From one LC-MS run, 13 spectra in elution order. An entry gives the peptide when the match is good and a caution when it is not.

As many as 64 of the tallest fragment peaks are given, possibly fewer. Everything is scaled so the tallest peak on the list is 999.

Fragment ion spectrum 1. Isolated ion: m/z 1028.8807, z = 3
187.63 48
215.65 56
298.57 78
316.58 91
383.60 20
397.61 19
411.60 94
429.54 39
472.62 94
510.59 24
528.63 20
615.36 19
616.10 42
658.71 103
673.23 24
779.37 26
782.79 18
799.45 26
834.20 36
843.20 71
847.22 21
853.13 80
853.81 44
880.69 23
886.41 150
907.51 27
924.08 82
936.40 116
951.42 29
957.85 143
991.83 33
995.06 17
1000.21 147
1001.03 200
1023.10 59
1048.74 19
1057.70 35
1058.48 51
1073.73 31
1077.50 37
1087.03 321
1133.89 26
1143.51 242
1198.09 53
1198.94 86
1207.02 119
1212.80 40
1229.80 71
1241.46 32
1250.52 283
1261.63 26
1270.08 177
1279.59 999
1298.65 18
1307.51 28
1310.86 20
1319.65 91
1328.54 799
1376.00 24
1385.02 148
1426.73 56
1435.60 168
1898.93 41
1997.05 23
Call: TLTIVGSQLGDEGKGALVDRWGGDADVVVR at M+1
Conf.: toss-up, 55%
Other possibilities: TLTIVGSQ[+0.9840]LGDEGKGALVDRWGGDADVVVR, toss-up, 45%
Deamidation and a 13C precursor both add about 1 Da.
Explained peaks under the best match: 298.57 b3-H2O, 316.58 b3, 411.60 b4-H2O, 429.54 b4, 472.62 y4, 510.59 b5-H2O, 528.63 b5, 658.71 y6, 673.23 y12++, 779.37 y14++, 843.20 y16++, 853.13 y25+++, 1000.21 y19++, 1073.73 y10, 1077.50 y21-H2O++, 1133.89 y22-H2O++, 1207.02 y23++, 1212.80 y11-NH3, 1229.80 y11, 1250.52 y24++, 1270.08 y25-H2O++, 1319.65 y26-H2O++, 1328.54 y26++, 1376.00 y27-H2O++, 1385.02 y27++, 1435.60 y28++

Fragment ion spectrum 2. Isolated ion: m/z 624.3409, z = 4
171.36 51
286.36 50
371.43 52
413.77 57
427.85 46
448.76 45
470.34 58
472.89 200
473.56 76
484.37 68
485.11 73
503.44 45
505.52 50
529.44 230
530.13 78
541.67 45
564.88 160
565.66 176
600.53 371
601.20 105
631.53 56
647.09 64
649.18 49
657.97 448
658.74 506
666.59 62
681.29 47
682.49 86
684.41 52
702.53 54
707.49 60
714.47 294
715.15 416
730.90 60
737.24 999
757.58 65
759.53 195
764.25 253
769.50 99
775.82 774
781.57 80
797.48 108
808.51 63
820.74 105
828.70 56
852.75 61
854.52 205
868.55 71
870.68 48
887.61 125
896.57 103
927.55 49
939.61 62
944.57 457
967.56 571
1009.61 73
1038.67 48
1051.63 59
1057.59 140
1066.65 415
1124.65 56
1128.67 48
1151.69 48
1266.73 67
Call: AVDPDRSLLVLDAAIGQGAKEQAR at M+1
Conf.: near certain, 99%
Chemical formula: C106H181N33O36
Bonds covered: 15 of 23
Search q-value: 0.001
Explained peaks: 427.85 b8++, 472.89 y9++, 484.37 b9++, 503.44 y4, 529.44 y10++, 564.88 y11++, 600.53 y12++, 631.53 y5, 657.97 y13++, 684.41 y6-H2O, 702.53 y6, 714.47 y14++, 737.24 y21+++, 759.53 y7, 764.25 y15++, 769.50 y22-H2O+++ or y22-NH3+++, 775.82 b15++, 820.74 y16++, 854.52 b8, 887.61 y8, 896.57 b18++, 927.55 y9-NH3, 939.61 a9, 944.57 y9, 967.56 b9, 1038.67 a10, 1051.63 b21-H2O++, 1057.59 y10, 1066.65 b10, 1124.65 b22++, 1128.67 y11

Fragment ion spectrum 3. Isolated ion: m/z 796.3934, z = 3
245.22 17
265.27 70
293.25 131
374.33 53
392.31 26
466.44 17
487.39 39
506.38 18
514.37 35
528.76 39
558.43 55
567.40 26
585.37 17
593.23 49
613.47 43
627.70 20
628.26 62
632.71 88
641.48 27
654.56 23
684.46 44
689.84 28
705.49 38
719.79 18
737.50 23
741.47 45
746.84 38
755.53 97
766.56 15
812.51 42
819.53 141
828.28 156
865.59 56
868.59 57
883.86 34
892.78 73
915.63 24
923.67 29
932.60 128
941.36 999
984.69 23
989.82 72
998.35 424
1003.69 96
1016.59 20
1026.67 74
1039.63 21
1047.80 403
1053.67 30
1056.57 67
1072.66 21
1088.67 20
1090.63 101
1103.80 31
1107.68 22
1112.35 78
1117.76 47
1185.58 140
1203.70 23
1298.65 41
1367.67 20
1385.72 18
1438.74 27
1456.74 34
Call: YEVNPEYIDRLEAGGLTFSGR at M+1
Conf.: near certain, 98%
Chemical formula: C106H160N28O35
Bonds covered: 11 of 20
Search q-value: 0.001
Explained peaks: 265.27 a2, 293.25 b2, 392.31 b3, 567.40 y5, 632.71 y12++, 689.84 y13++, 828.28 y15++, 865.59 y9, 892.78 y16++, 941.36 y17++, 998.35 y18++, 1047.80 y19++, 1090.63 y11-NH3, 1107.68 y11, 1112.35 y20++

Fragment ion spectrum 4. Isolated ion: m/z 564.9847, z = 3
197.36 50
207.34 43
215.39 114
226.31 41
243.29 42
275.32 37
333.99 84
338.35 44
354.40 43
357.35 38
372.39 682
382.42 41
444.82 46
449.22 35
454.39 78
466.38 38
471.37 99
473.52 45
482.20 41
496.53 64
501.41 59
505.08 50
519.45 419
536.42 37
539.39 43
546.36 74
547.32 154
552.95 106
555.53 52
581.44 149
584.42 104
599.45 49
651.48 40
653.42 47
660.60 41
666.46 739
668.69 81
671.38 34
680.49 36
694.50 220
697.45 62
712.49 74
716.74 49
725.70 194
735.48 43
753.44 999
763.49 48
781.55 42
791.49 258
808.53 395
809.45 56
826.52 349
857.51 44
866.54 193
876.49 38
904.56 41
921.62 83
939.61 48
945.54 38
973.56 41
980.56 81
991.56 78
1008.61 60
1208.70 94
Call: EILKDINLSFFPGAK at M+1
Conf.: near certain, 99%
Chemical formula: C80H126N18O22
Bonds covered: 11 of 14
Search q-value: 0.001
Explained peaks: 243.29 b2, 275.32 y3, 333.99 y6++, 338.35 b3-H2O, 372.39 y4, 466.38 b4-H2O, 501.41 y5-H2O, 519.45 y5, 547.32 y10++, 581.44 b5-H2O, 599.45 b5, 666.46 y6, 668.69 y12++, 694.50 b6-H2O, 712.49 b6, 725.70 y13++, 735.48 y7-H2O, 753.44 y7, 808.53 b7-H2O, 809.45 b7-H2O 13C, 826.52 b7, 866.54 y8, 921.62 b8-H2O, 939.61 b8, 980.56 y9, 1008.61 b9-H2O, 1208.70 y11

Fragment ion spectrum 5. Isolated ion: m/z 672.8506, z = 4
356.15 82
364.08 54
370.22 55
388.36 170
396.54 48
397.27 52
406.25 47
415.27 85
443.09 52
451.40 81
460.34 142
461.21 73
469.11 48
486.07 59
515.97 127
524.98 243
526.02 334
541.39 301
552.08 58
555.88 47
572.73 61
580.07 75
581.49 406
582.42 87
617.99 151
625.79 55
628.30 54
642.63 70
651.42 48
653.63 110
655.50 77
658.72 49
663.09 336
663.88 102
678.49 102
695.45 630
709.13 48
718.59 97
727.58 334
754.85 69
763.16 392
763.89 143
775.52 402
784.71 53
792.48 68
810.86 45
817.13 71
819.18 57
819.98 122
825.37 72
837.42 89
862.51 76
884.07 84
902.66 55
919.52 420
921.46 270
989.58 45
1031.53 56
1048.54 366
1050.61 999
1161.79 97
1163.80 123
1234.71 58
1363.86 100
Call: NVRPIDPEEIAEYIEGSPHPAVVR at M+1
Conf.: near certain, 99%
Chemical formula: C119H187N33O38
Bonds covered: 15 of 23
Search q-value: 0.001
Explained peaks: 370.22 b3, 388.36 y7++, 460.34 y9++, 524.98 y10++, 526.02 b9++, 541.39 y5, 581.49 y11++, 617.99 b11++, 663.09 y12++, 678.49 y6, 695.45 b6, 718.59 y13-H2O++, 727.58 y13++, 763.16 y14++, 763.89 b13++, 775.52 y7, 792.48 b7, 862.51 y8, 884.07 y16++, 919.52 y9, 921.46 b8, 1031.53 y10-NH3, 1048.54 y10, 1050.61 b9, 1161.79 y11, 1163.80 b10, 1234.71 b11, 1363.86 b12

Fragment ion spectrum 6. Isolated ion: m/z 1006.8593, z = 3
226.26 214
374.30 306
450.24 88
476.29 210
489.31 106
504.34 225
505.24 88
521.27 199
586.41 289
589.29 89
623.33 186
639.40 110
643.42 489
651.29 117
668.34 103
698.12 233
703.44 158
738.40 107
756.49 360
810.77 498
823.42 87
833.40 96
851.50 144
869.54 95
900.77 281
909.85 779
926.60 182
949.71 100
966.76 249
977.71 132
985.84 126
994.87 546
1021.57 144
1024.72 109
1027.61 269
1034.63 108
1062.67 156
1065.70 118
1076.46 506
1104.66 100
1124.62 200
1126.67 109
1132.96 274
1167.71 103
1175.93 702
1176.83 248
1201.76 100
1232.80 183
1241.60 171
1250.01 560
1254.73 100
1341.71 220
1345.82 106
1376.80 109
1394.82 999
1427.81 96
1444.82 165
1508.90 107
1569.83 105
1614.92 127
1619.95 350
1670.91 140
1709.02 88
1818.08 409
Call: YGDNAFSLYGLPTPKPGNVTGILGPN[+0.9840]GIGK
Conf.: near certain, 98%
Chemical formula: C138H212N34O42
Bonds covered: 18 of 29
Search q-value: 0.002
Explained peaks: 374.30 y4, 450.24 b4, 489.31 y5, 521.27 b5, 586.41 y6, 643.42 y7, 651.29 b6-NH3, 668.34 b6, 698.12 y15++, 738.40 b7-NH3 or y8-H2O, 756.49 y8, 810.77 y17++, 869.54 y9, 900.77 y19-H2O++, 909.85 y19++, 926.60 y10, 985.84 y21-H2O++, 994.87 y21++, 1027.61 y11, 1076.46 y22++, 1126.67 y12, 1132.96 y23++, 1175.93 y24++, 1201.76 b11, 1250.01 y25++, 1376.80 y15-H2O, 1394.82 y15, 1427.81 b29-H2O++, 1619.95 y17, 1818.08 y19

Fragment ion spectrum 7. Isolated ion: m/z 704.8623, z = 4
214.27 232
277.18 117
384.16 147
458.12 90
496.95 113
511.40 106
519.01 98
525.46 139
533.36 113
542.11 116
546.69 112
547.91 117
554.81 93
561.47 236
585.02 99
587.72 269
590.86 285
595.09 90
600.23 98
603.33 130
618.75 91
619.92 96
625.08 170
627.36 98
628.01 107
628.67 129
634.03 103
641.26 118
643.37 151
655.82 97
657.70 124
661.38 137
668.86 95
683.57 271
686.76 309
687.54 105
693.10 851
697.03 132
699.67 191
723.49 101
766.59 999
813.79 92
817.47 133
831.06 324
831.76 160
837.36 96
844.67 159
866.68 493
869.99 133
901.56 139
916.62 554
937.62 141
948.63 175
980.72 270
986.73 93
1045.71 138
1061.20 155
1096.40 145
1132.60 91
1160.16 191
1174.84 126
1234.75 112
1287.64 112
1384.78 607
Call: NVVALGAAC[+57.0215]EVAEFPIENLDSALEKR at M+1
Conf.: near certain, 99%
Chemical formula: C122H199N33O41S
Bonds covered: 12 of 25
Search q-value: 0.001
Explained peaks: 214.27 b2, 384.16 b4, 511.40 y13+++, 634.03 b13-H2O++, 693.10 y12++, 766.59 y13++, 831.06 y14++, 866.68 y15++, 980.72 y17++, 1045.71 y9, 1096.40 y19++, 1160.16 y21++, 1174.84 y10, 1287.64 y11, 1384.78 y12

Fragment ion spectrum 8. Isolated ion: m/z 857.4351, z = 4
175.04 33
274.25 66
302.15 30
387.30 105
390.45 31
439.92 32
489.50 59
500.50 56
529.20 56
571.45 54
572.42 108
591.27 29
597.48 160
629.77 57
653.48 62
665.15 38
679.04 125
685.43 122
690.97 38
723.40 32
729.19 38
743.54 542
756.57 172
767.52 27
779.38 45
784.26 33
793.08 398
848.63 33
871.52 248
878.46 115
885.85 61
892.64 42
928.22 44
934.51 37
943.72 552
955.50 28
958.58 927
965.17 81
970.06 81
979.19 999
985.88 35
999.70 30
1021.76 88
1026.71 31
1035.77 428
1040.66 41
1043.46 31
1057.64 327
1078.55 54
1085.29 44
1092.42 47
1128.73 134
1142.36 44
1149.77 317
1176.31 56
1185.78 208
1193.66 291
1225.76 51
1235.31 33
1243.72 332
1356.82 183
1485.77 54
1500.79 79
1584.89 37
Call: LRDAGHEVVTDYEVEGDALLDAVSDANALIVR at M+1
Conf.: near certain, 99%
Chemical formula: C147H237N41O53
Bonds covered: 22 of 31
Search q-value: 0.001
Explained peaks: 175.04 y1, 274.25 y2, 387.30 y3, 390.45 b7++, 439.92 b8++, 489.50 b9++, 500.50 y4, 571.45 y5, 597.48 b11++, 679.04 b12++ or y13++, 685.43 y6, 743.54 b13++, 756.57 y7, 779.38 b7, 793.08 b14++, 871.52 y8, 878.46 b8, 934.51 b17-H2O++, 943.72 b17++, 958.58 y9, 970.06 b18-H2O++, 979.19 b18++, 1035.77 y20++ or b19++, 1040.66 y10-NH3, 1057.64 y10, 1078.55 b10, 1128.73 y11, 1149.77 b21++, 1193.66 b11, 1243.72 y12, 1356.82 y13, 1584.89 b14

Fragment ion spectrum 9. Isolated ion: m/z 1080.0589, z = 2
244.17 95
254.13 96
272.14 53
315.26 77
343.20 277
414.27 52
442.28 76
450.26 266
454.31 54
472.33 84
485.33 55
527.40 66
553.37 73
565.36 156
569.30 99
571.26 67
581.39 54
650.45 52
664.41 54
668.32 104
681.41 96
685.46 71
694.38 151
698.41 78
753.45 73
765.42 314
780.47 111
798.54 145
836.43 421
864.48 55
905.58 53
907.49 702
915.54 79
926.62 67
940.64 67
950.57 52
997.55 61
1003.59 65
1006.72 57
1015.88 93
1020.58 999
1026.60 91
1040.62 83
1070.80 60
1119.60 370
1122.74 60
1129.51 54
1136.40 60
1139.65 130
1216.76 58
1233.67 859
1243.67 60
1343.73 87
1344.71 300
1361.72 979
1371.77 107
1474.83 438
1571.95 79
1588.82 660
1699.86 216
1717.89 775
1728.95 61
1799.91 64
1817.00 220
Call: no confident match

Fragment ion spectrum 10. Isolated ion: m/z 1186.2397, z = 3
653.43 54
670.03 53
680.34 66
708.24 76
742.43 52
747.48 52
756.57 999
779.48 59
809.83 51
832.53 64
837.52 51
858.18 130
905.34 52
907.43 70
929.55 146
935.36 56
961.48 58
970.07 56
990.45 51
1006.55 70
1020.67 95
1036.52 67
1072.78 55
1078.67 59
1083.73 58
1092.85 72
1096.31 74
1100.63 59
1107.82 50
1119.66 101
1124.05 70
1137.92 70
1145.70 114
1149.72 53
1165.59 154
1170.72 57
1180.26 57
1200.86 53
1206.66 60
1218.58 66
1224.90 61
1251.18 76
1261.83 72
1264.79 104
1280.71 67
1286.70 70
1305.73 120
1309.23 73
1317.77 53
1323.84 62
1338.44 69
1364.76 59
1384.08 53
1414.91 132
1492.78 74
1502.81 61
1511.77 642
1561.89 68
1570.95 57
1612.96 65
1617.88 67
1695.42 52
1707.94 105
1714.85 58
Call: LADAIEEYDVWWLEDPVPPENLEVQEEVTK at M+1
Conf.: very likely, 90%
Chemical formula: C162H239N35O55
Bonds covered: 10 of 29
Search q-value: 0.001
Explained peaks: 742.43 b7, 756.57 y13++, 832.53 y7, 961.48 y8, 1020.67 b9, 1119.66 b10, 1170.72 y10-H2O, 1305.73 b11, 1317.77 y11, 1414.91 y12, 1511.77 y13, 1707.94 y15

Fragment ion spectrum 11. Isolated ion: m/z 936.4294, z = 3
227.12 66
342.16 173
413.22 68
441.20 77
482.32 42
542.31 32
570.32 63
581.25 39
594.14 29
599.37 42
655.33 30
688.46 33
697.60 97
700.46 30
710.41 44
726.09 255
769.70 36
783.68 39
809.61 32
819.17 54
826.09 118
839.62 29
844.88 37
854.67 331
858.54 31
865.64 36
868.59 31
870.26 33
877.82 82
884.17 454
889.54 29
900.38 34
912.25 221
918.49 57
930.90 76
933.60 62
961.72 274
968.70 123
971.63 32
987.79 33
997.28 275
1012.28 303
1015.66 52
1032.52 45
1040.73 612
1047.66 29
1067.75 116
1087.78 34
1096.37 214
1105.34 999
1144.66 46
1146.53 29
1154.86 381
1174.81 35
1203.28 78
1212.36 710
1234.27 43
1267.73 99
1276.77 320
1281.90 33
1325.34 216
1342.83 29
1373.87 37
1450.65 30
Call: GTPEDVESAVDAADAAFEEWRE[+57.0215]LSR
Conf.: toss-up, 40%
Other possibilities: GTPEDVESAVDAADAAFEE[+57.0215]WRELSR, long shot, 25%; none of these, long shot, 35%
The fragments leave the site open.
Explained peaks under the best match: 599.37 b6, 726.09 y11++, 783.68 y12++, 819.17 y13++, 854.67 y14++, 877.82 y23-H2O+++, 884.17 y23+++, 912.25 y15++, 961.72 y16++, 997.28 y17++, 1032.52 y7, 1040.73 y18++, 1096.37 y19-H2O++ or y19-NH3++, 1105.34 y19++, 1154.86 y20++, 1212.36 y21++, 1267.73 y22-H2O++, 1276.77 y22++, 1325.34 y23++, 1450.65 y11

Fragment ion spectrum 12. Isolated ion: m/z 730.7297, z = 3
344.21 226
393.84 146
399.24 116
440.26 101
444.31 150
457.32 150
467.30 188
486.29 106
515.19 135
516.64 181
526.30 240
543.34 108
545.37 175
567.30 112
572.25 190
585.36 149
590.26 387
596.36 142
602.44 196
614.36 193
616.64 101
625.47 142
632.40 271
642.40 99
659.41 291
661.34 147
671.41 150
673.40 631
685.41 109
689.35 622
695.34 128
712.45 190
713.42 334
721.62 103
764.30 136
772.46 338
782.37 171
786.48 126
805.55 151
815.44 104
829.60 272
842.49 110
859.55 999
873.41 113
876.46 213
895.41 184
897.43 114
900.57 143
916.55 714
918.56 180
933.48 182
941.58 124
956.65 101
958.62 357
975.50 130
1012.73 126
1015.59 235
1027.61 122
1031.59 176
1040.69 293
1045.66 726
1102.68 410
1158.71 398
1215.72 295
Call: [+57.0215]-TSESAGVPFVISVSVANSILR
Conf.: toss-up, 45%
Other possibilities: TSE[+57.0215]SAGVPFVISVSVANSILR, long shot, 25%; none of these, long shot, 30%
The fragments leave the site open.
Explained peaks under the best match: 572.25 b6-H2O, 585.36 y5-NH3, 590.26 b6, 602.44 y5, 661.34 a7, 673.40 y6, 689.35 b7, 772.46 y7, 829.60 y16++, 842.49 y8-NH3, 859.55 y8, 895.41 b18++, 933.48 b9, 941.58 y9-NH3, 958.62 y9, 1045.66 y10, 1158.71 y11

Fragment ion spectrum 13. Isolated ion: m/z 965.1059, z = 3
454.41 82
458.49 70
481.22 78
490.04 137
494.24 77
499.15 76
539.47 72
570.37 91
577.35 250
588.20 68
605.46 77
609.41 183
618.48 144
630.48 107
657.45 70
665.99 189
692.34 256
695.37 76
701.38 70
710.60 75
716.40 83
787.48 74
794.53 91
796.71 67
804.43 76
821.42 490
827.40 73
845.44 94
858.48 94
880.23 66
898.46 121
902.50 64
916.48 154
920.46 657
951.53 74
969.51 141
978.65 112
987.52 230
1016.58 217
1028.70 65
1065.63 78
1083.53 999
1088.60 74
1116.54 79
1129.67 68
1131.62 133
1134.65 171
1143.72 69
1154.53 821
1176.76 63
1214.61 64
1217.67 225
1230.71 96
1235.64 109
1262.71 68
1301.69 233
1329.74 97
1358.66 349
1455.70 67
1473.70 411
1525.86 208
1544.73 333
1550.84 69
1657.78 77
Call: EAGSTAAQEAAFTLADGFAYVEDC[+57.0215]LER at M+1
Conf.: near certain, 99%
Chemical formula: C124H186N32O46S
Bonds covered: 17 of 26
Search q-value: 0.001
Explained peaks: 570.37 b7-H2O, 577.35 y4, 588.20 b7, 609.41 b13-H2O++, 618.48 b13++, 665.99 b14-H2O++, 692.34 y5, 701.38 b15-H2O++, 710.60 b15++, 716.40 b8, 787.48 b17-H2O++, 796.71 b17++, 804.43 y6-NH3, 821.42 y6, 827.40 b9-H2O, 845.44 b9, 880.23 y15++, 898.46 b10-H2O, 902.50 y7-H2O, 916.48 b10, 920.46 y7, 969.51 b11-H2O, 987.52 b11, 1065.63 y8-H2O, 1083.53 y8, 1116.54 b12-H2O, 1134.65 b12, 1154.53 y9, 1217.67 b13-H2O, 1235.64 b13, 1301.69 y10, 1358.66 y11, 1455.70 y12-H2O, 1473.70 y12, 1544.73 y13, 1657.78 y14

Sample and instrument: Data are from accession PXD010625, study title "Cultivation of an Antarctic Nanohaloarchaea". Cell pellet bead-beaten in RIPA buffer; proteins separated on 3-8% Tris-acetate gel, silver-stained, sliced by size range, reduced, alkylated, trypsin-digested in gel; nanoLC-MS/MS on Orbitrap Fusion Lumos. The sample: run type: fraction series; organism: Candidatus Nanohaloarchaeum antarcticus with Halorubrum lacusprofundi (enrichment co-culture); material: cells (whole cell protein extract); extract: SDS-PAGE gel slice, in-gel trypsin digest; fraction: gel slice 52-95 kDa. Digest: trypsin. Acquisition was done on Orbitrap Fusion Lumos. Fragment tolerance: 0.5 m/z.